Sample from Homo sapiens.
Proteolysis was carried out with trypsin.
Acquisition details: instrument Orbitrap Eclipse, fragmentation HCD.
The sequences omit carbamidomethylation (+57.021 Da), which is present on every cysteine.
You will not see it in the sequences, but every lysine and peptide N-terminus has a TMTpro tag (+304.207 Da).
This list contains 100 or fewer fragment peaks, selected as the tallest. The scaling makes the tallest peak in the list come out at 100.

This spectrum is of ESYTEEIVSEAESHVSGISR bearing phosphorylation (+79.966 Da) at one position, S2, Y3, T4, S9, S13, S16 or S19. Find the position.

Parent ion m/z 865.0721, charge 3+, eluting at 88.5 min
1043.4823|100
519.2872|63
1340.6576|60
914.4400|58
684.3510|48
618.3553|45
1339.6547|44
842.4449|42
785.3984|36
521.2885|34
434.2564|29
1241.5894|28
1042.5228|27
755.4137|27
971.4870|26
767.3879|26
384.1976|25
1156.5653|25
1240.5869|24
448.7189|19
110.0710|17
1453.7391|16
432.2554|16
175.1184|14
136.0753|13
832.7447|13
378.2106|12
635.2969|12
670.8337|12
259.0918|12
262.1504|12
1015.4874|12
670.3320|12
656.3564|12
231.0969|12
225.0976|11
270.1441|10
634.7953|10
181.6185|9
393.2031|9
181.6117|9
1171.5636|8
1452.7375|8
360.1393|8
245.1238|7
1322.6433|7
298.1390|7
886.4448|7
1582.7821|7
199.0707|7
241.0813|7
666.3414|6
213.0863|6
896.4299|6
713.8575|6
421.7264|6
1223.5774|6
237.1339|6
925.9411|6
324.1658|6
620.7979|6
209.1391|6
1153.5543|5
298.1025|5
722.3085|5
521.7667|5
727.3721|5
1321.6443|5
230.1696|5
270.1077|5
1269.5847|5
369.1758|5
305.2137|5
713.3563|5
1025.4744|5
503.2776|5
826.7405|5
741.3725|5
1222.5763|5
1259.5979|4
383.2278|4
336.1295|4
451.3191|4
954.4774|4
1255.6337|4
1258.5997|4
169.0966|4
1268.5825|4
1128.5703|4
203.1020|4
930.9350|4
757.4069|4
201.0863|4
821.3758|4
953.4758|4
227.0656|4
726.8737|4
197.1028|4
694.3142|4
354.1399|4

A modification at S9 accounts for y8 at 842.4449, y9 at 971.4870 and y10 at 1042.5228, whereas one at S13 does not. S9, not T4, is consistent with b4 at 785.3984, b5 at 914.4400 and b6 at 1043.4823. b3 at 684.3510, b5 at 914.4400 and b6 at 1043.4823 can be explained by S9 but not by Y3. Localized to S9: ESYTEEIVS[Phospho]EAESHVSGISR.

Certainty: 99%
Marked peaks: y1 175.1184 | y2 262.1504 | y4 432.2554 | y5 519.2872 | y6 618.3553 | y7 755.4137 | y7^2 378.2106 | y8 842.4449 | y8^2 421.7264 | y9 971.4870 | y10 1042.5228 | y10^2 521.7667 | y11 1171.5636 | b1 434.2564 | b2 521.2885 | b3 684.3510 | b4 785.3984 | b5 914.4400 | b6 1043.4823 | b7 1156.5653 | b8 1255.6337 | y2-NH3 245.1238 | y9-H2O 953.4758 | y11-H2O 1153.5543 | y12-H3PO4 1240.5869 | y12-H3PO4^2 620.7979 | y13-H3PO4 1339.6547 | y13-H3PO4^2 670.3320 | y14-H3PO4 1452.7375 | y14-H3PO4^2 726.8737 | b2-H2O 503.2776 | b3-H2O 666.3414 | b4-H2O 767.3879 | b5-H2O 896.4299 | b6-H2O 1025.4744 | a3 656.3564 | a4 757.4069 | a5 886.4448 | a6 1015.4874 | a7 1128.5703 | int SH-CO 197.1028 | int EA 201.0863 | int TE-CO 203.1020 | int HV-CO 209.1391 | int TE-H2O 213.0863 | int SH 225.0976 | int TE 231.0969 | int HV 237.1339 | int EE-H2O 241.0813 | int EE 259.0918 | int SHV 324.1658 | int ESH-H2O 336.1295 | int ESH 354.1399 | int TEE 360.1393 | Imm-H 110.0710 | Imm-Y 136.0753 | intact tag 305.2137 | y13-H3PO4^2+i 670.8337 | y14-H3PO4^2+i 727.3721 | y9-H2O+i 954.4774 | y12-H3PO4+i 1241.5894 | y13-H3PO4+i 1340.6576